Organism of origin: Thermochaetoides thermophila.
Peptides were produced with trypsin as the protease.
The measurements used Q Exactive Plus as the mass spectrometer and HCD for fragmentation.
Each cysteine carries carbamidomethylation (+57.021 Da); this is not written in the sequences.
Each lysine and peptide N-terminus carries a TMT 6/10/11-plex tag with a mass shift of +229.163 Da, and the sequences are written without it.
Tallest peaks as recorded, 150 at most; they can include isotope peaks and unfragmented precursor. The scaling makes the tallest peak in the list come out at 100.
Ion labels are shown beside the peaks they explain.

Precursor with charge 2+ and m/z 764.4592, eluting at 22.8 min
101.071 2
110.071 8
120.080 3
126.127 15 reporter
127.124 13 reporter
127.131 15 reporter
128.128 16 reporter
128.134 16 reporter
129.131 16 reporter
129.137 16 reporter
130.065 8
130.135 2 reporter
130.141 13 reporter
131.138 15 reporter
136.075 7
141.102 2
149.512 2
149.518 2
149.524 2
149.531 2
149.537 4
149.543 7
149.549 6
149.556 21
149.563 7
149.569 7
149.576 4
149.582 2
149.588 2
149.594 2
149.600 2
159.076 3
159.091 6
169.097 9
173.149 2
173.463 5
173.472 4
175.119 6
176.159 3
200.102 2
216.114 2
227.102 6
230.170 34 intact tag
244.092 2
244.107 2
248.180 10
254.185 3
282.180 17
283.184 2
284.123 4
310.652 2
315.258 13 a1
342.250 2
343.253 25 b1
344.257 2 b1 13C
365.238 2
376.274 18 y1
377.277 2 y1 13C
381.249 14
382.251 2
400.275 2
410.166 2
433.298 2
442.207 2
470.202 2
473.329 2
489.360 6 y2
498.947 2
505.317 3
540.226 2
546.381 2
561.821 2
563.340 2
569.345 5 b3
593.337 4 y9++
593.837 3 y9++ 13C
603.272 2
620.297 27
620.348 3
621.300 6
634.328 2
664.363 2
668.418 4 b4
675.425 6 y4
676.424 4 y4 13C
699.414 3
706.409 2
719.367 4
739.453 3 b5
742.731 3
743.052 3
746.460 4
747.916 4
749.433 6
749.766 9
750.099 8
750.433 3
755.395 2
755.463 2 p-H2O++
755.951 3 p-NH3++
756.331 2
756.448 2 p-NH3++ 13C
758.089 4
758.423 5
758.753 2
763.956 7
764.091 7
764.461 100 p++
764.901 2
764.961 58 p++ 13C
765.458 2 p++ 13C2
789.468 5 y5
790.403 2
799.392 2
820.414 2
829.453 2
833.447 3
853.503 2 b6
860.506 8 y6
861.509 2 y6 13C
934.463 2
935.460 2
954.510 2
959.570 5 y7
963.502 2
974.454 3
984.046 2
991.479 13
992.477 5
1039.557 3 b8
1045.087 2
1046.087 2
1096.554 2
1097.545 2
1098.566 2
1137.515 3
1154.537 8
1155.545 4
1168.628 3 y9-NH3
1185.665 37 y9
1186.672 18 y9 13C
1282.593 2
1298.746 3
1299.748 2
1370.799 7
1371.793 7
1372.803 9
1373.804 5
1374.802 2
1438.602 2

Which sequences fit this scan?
{"LPEVANGELK": "99%"}

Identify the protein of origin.
Vacuolar-sorting protein SNF7 (CTHT_0052810, G0SDS4, Chaetomium thermophilum), residues 187 to 196.